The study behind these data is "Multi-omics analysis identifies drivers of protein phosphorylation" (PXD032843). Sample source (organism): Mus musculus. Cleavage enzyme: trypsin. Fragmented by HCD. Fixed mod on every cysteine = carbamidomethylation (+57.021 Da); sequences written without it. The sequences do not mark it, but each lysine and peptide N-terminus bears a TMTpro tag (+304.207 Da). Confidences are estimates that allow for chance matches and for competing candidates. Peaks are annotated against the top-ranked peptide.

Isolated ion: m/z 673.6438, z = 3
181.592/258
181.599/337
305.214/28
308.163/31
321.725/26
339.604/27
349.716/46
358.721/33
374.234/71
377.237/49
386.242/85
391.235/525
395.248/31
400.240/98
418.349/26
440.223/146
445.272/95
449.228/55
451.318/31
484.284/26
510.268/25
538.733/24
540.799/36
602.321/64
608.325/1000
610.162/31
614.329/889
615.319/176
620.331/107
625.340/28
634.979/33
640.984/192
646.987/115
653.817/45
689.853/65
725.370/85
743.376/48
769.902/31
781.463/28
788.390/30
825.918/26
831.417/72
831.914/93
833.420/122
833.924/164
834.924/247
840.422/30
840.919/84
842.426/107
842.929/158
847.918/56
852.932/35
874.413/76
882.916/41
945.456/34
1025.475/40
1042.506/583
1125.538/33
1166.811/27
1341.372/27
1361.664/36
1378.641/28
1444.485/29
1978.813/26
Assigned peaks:
615.319,y7
308.163,y7++
743.376,y8
874.413,y9
945.456,y10
1042.506,y11
725.370,y8-H2O
1025.475,y11-NH3
1125.538,y12-H3PO4
689.853,y14-H3PO4++
445.272,b2-H3PO4
349.716,b4-H3PO4++
440.223,b5-H3PO4++
653.817,b9-H3PO4++
640.984,p-H3PO4+++
305.214,whole tag
Putative peptide: S(+79.97)APRT(+79.97)PAMQPAGSAGR (probable, 90%)
PTMs: phosphorylation on S1 and phosphorylation on T5; Formula: C71[13C]7H134N24[15N]2O30P2S; Precursor error: -1.7 ppm; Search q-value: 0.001; Observed mass: 2017.910 Da; Stretches of unproven order: S1-T5, P10-R16